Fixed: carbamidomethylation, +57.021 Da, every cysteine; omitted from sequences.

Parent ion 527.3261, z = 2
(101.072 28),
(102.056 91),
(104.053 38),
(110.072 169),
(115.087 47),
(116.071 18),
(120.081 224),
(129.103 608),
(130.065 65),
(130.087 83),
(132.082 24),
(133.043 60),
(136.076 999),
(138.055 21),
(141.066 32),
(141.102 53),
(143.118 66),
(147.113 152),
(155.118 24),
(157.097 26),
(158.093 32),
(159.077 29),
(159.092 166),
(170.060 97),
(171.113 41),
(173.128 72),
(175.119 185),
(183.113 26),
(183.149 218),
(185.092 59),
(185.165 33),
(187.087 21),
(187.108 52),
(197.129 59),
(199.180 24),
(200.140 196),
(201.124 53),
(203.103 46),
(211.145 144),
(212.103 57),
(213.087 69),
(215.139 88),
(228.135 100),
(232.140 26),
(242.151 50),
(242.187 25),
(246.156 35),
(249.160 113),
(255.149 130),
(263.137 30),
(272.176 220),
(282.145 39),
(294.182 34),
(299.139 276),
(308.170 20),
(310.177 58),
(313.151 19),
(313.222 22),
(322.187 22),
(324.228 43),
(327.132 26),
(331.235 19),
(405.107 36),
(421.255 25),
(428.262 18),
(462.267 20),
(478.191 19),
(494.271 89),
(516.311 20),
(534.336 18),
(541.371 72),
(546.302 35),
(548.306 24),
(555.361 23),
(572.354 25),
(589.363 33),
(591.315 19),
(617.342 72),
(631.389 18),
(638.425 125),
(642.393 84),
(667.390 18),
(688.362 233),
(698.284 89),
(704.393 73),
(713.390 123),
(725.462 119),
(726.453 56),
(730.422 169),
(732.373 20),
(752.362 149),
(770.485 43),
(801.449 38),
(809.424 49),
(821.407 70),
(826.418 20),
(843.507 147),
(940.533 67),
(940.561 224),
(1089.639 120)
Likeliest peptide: LPLLAHVYK
Chance of being right: 0.99
PTMs: none; Molecular formula: C52H84N12O11; Monoisotopic mass: 1052.6383 Da; Intensity explained: 39%; Backbone bonds with an ion: 7 of 8; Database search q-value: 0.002; Stretches of unproven order: H6-V7
Fragment assignments: imm. Y (136.076), y1-H2O (129.103), y8 (940.561), a2 (183.149), y6 (730.422), imm. H (110.072), y1 (147.113), y7 (843.507), b2 (211.145), y6-NH3 (713.390), y1-NH3 (130.087), y5 (617.342), y2 (310.177), b3 (324.228), y4 (546.302), int(LAHV) (421.255), int(LAH) (322.187), int(AHV) (308.170), y8-NH3++ (462.267), int(PLLAHV) (631.389)

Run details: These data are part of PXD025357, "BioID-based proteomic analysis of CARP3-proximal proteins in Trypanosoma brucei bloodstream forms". organism=Trypanosoma brucei. Recorded for this sample: material: cells; time: bloodstream form. enzyme=trypsin. Data acquired on Q Exactive. Peaks come from MaxQuant's processed lists, in which most multiply charged fragments are given as 1+.